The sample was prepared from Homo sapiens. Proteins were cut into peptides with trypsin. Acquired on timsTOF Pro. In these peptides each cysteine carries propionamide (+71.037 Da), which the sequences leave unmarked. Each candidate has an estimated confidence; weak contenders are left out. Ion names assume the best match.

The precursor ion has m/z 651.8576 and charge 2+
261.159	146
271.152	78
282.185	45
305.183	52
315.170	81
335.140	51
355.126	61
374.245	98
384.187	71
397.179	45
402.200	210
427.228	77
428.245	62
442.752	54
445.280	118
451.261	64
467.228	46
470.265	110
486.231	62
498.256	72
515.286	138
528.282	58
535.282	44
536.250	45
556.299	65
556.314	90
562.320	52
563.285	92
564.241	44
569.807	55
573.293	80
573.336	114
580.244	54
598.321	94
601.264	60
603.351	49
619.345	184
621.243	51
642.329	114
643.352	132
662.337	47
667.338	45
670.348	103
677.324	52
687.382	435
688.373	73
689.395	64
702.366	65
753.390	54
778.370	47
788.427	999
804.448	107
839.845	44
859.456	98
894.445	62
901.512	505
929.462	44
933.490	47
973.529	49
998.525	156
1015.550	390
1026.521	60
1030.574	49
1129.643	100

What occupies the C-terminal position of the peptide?
Lysine, written K.

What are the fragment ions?
y2 261.159
y3 374.245
y4 445.280
y5 573.336
y6 687.382
y7 788.427
y8 901.512
y8^2 451.261
y9 1015.550
b4 402.200
b5 515.286
b9 929.462
y4-17 428.245
y5-17 556.314
y6-17 670.348
y8-17^2 442.752
y9-17 998.525
b4-18 384.187
b5-17 498.256
b6-18 598.321
p-17^2 643.352
int SLN 315.170

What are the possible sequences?
SSLNLTNQALNK
Chance of being right: 0.99
Competing matches: n/a

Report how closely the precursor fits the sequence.
The calculated m/z comes out at 651.8542, for an error of +5.2 ppm.

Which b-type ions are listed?
b4, b5 and b9.